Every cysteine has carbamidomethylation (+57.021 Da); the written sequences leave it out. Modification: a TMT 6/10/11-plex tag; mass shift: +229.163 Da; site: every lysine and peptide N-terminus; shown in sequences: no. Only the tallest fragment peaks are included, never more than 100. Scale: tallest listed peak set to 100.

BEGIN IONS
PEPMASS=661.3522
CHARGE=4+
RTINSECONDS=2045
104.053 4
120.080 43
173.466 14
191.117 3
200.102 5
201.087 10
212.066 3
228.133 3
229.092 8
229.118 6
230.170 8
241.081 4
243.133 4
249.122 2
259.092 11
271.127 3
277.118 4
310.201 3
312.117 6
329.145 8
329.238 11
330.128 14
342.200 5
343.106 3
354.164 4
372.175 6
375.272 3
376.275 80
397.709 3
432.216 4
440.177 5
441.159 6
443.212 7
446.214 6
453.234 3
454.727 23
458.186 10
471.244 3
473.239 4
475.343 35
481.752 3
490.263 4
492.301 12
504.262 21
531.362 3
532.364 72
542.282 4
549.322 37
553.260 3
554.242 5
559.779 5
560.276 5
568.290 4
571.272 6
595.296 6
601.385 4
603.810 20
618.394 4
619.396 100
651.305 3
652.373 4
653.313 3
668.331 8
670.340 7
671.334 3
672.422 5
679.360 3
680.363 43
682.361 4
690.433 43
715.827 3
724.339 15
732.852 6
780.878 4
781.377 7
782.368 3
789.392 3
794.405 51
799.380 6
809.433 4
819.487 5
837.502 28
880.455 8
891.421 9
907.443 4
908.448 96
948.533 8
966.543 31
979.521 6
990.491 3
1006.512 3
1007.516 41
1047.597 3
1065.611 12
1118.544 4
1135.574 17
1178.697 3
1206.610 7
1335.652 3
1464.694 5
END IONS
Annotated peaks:
- y_1, 376.275
- y_2, 475.343
- y_3, 532.364
- y_4, 619.396
- y_4++, 310.201
- y_5, 690.433
- y_6, 837.502
- y_7, 966.543
- y_8, 1065.611
- y_9, 1178.697
- b_1, 329.238
- b_2, 492.301
- b_3, 549.322
- b_4, 680.363
- b_5, 794.405
- b_6, 908.448
- b_7, 1007.516
- b_8, 1135.574
- b_9, 1206.610
- b_10, 1335.652
- b_11, 1464.694
- y_4-H2O, 601.385
- y_5-H2O, 672.422
- y_6-H2O, 819.487
- y_7-H2O, 948.533
- y_8-H2O, 1047.597
- y_13-H2O++, 809.433
- b_6-NH3, 891.421
- b_7-NH3, 990.491
- b_8-NH3, 1118.544
- a_6, 880.455
- a_7, 979.521
- int QA, 200.102
- int AE, 201.087
- int VQ, 228.133
- int NN, 229.092
- int VE, 229.118
- int EE-H2O, 241.081
- int EL, 243.133
- int EF-CO, 249.122
- int EE, 259.092
- int EF, 277.118
- int AEE-H2O, 312.117
- int QAE, 329.145
- int AEE, 330.128
- int ELV, 342.200
- int EEL-H2O, 354.164
- int EEL, 372.175
- int AEEL, 443.212
- int QAEE, 458.186
- int EELV, 471.244
- Imm-M, 104.053
- Imm-F, 120.080
- whole tag, 230.170
Putative peptide: VYGMNNVQAEELVEFASGVK 0.99
Elemental formula: C112[13C]8H190N26[15N]2O36S | Calculated mass: 2641.3827 Da | Mass error: -1.1 ppm | Intensity explained: 78% | Backbone bonds with an ion: 19 of 19 | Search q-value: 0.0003 | Protein match: ATP synthase subunit alpha (CTHT_0073120, G0SHR7) | Position in protein: 82-101 | Precursor neutral mass: 2641.380 Da | Order not shown by the fragments: none

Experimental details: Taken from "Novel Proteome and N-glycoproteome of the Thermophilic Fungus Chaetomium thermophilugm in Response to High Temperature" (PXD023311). This sample is of Thermochaetoides thermophila origin. The sample: strain: CGMCC 3.17990; material: mycelium; medium: CCM medium; time: 3 days growth; temperature: 30, 50 and 55 °C mixed in one TMT set; fraction: 4. Proteolytic enzyme: trypsin. MS instrument: Q Exactive Plus | fragmentation: HCD.